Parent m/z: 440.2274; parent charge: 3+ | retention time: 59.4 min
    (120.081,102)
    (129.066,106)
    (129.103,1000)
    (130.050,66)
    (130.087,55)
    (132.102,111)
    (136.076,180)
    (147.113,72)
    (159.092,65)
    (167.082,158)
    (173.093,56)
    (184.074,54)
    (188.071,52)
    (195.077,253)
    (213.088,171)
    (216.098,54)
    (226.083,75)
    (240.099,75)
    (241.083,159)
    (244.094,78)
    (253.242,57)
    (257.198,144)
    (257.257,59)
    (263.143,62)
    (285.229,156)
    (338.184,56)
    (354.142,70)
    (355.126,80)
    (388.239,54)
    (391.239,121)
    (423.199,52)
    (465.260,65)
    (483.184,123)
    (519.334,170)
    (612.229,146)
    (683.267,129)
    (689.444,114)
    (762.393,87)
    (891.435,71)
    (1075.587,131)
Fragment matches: 132.10 -> y1; 240.10 -> b2-H2O; 241.08 -> b2-NH3; 263.14 -> y2; 354.14 -> b3-H2O; 355.13 -> b3-NH3; 388.24 -> internal KKM; 391.24 -> y3; 465.26 -> y8-H2O^2; 483.18 -> b4-H2O; 519.33 -> y4; 612.23 -> b5-H2O; 683.27 -> b6-H2O; 689.44 -> y6
Peptide call: QENEEAVKKML
Chance of being right: 99%
PTMs: none
Calculated mass: 1317.6599 Da
Mass error: +0.4 ppm
Share of listed intensity explained: 30%
Bonds covered: 5 of 10
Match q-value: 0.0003
From protein: Telomeric repeat-binding factor 2-interacting protein 1 (TERF2IP, Q9NYB0)
Location: 244-254
Taxon: Homo sapiens
Observed mass: 1317.660 Da

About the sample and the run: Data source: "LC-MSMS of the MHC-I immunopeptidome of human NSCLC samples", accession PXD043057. The sample was obtained from Homo sapiens. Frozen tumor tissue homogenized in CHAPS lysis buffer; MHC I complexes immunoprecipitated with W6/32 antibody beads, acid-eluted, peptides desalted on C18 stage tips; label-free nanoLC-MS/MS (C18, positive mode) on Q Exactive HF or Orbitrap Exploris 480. The sample: material: lung tumor tissue; clinical group: non-small cell lung carcinoma; extract: MHC class I immunoprecipitation (W6/32), eluted peptides. No protease step here; the peptides were measured undigested.